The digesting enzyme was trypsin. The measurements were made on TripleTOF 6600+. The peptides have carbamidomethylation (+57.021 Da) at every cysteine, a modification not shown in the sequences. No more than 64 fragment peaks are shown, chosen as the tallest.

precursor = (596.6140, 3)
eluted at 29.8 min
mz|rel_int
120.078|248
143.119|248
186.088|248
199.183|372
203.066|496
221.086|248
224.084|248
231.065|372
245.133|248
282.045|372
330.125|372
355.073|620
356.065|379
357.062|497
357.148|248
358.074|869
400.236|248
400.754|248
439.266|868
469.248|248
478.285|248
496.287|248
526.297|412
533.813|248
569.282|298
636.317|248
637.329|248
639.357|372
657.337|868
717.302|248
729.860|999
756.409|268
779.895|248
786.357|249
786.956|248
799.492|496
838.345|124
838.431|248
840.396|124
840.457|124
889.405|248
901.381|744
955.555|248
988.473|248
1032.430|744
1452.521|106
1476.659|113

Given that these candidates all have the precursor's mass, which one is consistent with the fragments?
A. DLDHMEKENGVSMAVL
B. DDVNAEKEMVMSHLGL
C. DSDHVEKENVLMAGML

DDVNAEKEMVMSHLGL, candidate B.

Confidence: very strong, 99%
Peak labels: 203.066 = a2, 231.065 = b2, 330.125 = b3, 439.266 = y4, 526.297 = y5, 637.329 = y11++, 657.337 = y6, 729.860 = y13++, 756.409 = y7, 901.381 = b8, 1032.430 = b9